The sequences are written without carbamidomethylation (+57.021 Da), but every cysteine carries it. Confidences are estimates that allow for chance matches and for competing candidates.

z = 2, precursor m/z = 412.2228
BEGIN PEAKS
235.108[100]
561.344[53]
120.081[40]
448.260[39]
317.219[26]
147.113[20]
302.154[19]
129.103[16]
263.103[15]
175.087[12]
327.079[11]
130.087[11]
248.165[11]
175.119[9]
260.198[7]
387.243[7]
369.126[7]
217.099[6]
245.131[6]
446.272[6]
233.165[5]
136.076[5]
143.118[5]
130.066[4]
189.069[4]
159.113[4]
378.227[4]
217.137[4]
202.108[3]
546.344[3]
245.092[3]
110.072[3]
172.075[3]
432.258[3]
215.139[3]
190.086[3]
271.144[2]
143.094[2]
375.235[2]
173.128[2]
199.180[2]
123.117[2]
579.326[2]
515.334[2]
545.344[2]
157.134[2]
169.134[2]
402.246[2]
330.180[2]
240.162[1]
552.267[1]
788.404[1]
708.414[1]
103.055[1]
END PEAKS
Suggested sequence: DFLMGLK
Probability correct: 99%
PTMs: none
Chemical formula: C38H62N8O10S
Precursor error: +0.1 ppm
Share of listed intensity explained: 71%
Bonds covered: 6 of 6
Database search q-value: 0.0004
Protein: Leucine-rich repeat protein (LRRP) (Tb05.3C6.260, Q582D8)
Residues: 152-158
Peak identities:
120.081,Imm-F
129.103,y1-H2O+
130.087,y1-NH3+
147.113,y1+
189.069,int. MG
217.137,int. LM-CO
235.108,a2+
245.092,b2-H2O+
245.131,int. LM
260.198,y2+
263.103,b2+
302.154,int. LMG
317.219,y3+
448.260,y4+
561.344,y5+
708.414,y6+

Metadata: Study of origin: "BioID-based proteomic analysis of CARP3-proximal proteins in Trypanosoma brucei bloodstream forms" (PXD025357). Biological source: Trypanosoma brucei. Sample conditions: material: cells; time: bloodstream form. Peptides were produced with trypsin as the protease. Instrument for these spectra: Q Exactive. Note that fragments of known charge are reported as if singly charged.